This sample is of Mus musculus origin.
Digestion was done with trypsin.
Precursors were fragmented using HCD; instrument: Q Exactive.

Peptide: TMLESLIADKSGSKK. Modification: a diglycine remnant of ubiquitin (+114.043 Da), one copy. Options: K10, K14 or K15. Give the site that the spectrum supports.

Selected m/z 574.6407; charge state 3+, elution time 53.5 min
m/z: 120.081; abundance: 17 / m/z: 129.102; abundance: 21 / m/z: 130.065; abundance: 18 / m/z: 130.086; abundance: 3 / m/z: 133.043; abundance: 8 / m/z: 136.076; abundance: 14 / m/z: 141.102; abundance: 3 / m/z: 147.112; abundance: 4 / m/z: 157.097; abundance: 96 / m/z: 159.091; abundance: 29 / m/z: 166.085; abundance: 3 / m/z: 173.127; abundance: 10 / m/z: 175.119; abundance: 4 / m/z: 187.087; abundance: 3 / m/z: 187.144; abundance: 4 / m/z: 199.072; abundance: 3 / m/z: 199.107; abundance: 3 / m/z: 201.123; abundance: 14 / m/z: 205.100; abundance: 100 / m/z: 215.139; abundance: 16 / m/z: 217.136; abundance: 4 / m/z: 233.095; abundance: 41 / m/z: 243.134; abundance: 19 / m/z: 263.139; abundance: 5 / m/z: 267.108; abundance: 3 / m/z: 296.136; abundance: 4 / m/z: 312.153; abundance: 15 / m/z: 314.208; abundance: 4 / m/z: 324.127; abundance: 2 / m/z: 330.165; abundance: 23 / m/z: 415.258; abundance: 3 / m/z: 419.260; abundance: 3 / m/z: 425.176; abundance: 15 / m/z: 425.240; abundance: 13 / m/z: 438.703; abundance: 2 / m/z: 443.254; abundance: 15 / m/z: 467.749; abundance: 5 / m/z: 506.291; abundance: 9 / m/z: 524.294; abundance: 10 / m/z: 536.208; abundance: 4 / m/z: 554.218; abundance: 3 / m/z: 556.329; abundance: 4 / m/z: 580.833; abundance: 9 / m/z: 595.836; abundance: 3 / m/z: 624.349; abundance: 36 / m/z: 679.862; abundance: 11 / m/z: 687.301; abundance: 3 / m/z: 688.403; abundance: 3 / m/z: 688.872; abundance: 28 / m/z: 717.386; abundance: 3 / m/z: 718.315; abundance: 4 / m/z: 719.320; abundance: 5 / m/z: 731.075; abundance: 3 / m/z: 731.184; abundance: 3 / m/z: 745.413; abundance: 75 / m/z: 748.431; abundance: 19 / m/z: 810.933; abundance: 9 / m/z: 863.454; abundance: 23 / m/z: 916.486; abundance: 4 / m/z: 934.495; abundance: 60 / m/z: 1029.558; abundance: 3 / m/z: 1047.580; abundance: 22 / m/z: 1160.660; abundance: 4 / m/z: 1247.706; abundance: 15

The position is K10, as in TMLESLIADK(+114.04)SGSKK. Ion(s) y4 at 419.260 and y5 at 506.291: match for K10, no match for K14. Supporting ion data: y1 at 147.112, y4 at 419.260 and y5 at 506.291. Fit: K10, not K15.

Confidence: 0.99
Fragment assignments: 147.11 y1; 419.26 y4; 506.29 y5; 748.43 y6; 863.45 y7; 934.50 y8; 467.75 y8²⁺; 1047.58 y9; 524.29 y9²⁺; 1160.66 y10; 580.83 y10²⁺; 624.35 y11²⁺; 688.87 y12²⁺; 745.41 y13²⁺; 810.93 y14²⁺; 233.10 b2; 129.10 y1-H2O; 130.09 y1-NH3; 916.49 y8-H2O; 1029.56 y9-H2O; 679.86 y12-H2O²⁺; 205.10 a2; 173.13 int SL-CO; 201.12 int SL; 215.14 int LE-CO; 243.13 int LE; 312.15 int LES-H2O; 314.21 int SLI; 330.17 int LES